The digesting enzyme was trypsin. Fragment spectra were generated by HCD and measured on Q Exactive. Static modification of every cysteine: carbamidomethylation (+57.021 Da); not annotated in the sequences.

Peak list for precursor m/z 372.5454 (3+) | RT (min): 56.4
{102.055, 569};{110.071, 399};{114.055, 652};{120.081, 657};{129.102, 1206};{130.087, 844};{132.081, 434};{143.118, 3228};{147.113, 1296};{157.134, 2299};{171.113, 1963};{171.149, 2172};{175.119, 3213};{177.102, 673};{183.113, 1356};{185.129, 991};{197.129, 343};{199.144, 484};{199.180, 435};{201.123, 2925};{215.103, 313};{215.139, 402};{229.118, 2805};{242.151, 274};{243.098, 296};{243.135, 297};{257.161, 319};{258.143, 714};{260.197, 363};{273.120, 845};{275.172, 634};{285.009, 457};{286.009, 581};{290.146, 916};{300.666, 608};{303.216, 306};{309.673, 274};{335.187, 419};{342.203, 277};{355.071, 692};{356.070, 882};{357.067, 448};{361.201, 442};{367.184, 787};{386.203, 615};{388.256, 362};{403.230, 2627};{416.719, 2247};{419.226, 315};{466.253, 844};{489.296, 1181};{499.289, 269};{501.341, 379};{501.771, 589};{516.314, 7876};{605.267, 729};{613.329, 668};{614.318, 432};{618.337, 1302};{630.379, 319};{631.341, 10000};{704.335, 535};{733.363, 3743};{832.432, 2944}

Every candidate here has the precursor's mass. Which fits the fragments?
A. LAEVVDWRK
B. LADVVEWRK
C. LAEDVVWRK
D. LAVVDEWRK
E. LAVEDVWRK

D: LAVVDEWRK. Matching b and y ions: 6 for A, 8 for B, 6 for C, 12 for D and 8 for E.

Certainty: confident, 99%
Annotation: immonium E = 102.055 | y1-H2O = 129.102 | y1-NH3 = 130.087 | y1 = 147.113 | a2 = 157.134 | b2 = 185.129 | y4-H2O²⁺ = 300.666 | y2 = 303.216 | y4²⁺ = 309.673 | y5²⁺ = 367.184 | y6²⁺ = 416.719 | y7²⁺ = 466.253 | y3 = 489.296 | y8²⁺ = 501.771 | y4 = 618.337 | y5 = 733.363 | y6 = 832.432